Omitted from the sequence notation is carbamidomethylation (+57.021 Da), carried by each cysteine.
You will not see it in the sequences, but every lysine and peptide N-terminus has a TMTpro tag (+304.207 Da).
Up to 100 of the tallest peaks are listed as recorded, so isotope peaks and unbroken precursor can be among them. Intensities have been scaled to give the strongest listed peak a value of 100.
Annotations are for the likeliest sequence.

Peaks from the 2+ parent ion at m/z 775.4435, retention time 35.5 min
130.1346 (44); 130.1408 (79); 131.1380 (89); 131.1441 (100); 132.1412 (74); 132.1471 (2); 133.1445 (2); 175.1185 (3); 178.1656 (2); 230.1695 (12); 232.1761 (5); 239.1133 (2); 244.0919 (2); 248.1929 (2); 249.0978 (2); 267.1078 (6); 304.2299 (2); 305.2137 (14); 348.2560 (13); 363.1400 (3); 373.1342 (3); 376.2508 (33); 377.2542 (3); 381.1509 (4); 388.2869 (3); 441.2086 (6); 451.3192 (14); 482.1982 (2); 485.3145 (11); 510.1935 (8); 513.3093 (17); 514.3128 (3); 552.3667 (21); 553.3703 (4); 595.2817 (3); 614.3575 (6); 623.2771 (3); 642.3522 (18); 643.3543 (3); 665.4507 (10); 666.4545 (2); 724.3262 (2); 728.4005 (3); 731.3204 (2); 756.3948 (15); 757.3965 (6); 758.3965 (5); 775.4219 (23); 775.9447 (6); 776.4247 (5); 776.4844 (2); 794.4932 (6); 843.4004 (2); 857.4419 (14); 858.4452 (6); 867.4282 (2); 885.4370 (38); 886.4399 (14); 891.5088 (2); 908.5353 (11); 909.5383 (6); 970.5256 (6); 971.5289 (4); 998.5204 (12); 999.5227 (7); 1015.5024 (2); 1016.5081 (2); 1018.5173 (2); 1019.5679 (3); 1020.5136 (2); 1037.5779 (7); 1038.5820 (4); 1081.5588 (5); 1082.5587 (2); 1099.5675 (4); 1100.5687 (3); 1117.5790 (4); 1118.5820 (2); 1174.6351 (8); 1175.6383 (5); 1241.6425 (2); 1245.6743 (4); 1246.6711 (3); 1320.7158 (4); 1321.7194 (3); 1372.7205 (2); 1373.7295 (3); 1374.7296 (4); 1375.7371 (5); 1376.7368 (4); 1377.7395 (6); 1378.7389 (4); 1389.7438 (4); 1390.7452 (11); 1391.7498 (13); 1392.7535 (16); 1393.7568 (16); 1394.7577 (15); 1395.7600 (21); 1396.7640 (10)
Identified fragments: y1+ +K 451.3192, y2+ +T 552.3667, y3+ +I 665.4507, y4+ +E 794.4932, y5+ +N 908.5353, y6+ +E 1037.5779, y7+ +H 1174.6351, b1+ +A 376.2508, b2+ +H 513.3093, b3+ +E 642.3522, b4+ +N 756.3948, b5+ +E 885.4370, b6+ +I 998.5204, b7+ +T 1099.5675, y4-H2O+ 776.4844, y5-NH3+ 891.5088, y6-H2O+ 1019.5679, b5-H2O+ 867.4282, b7-H2O+ 1081.5588, a1+ 348.2560, a2+ 485.3145, a3+ 614.3575, a4+ 728.4005, a5+ 857.4419, a6+ 970.5256, int. HE-CO 239.1133, int. EN 244.0919, int. HE-H2O 249.0978, int. HE 267.1078, int. HEN-H2O 363.1400, int. ENE 373.1342, int. HEN 381.1509, int. HENE 510.1935, tag ion 305.2137, reporter ion 130.1346, reporter ion 130.1408, reporter ion 131.1380, reporter ion 131.1441, reporter ion 132.1412, reporter ion 132.1471, reporter ion 133.1445, b1+ isotope 377.2542, b2+ isotope 514.3128, y2+ isotope 553.3703, b3+ isotope 643.3543, y3+ isotope 666.4545, b4+ isotope 757.3965, b4+ 2nd isotope 758.3965, a5+ isotope 858.4452, b5+ isotope 886.4399, y5+ isotope 909.5383, a6+ isotope 971.5289, b6+ isotope 999.5227, y6+ isotope 1038.5820, b7-H2O+ isotope 1082.5587, b7+ isotope 1100.5687, y7+ isotope 1175.6383
First choice: AHENEITK - 99%
Modifications: only the fixed ones
Molecular formula: C55[13C]14H114N14[15N]4O21
Calculated monoisotopic mass: 1548.8757 Da
Precursor mass error: -2.1 ppm
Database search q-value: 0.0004
Observed mass: 1548.872 Da

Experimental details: The biological material was derived from Homo sapiens. The digesting enzyme was trypsin.